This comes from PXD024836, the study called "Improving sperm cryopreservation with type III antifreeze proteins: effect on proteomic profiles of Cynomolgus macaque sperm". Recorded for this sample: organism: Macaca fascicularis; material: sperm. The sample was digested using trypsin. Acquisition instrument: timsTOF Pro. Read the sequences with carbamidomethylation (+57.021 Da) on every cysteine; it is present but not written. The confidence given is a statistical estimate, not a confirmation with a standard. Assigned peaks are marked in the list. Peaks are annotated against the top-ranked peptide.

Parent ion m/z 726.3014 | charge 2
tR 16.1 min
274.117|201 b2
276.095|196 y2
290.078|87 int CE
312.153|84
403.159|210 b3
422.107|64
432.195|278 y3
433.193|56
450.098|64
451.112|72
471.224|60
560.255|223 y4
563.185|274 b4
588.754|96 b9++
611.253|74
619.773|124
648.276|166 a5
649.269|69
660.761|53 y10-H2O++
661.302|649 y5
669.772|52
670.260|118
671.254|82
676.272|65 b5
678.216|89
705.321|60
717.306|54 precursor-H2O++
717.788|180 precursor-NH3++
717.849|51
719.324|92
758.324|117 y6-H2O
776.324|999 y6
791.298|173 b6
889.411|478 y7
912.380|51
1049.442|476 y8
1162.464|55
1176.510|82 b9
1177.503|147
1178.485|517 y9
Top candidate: LCECLDTQRPC, 99%
Mods: only the fixed ones; Monoisotopic mass: 1450.6003 Da; Share of listed intensity explained: 79%; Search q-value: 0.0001; Observed mass: 1450.588 Da; Peptide ends: one end was not made by the enzyme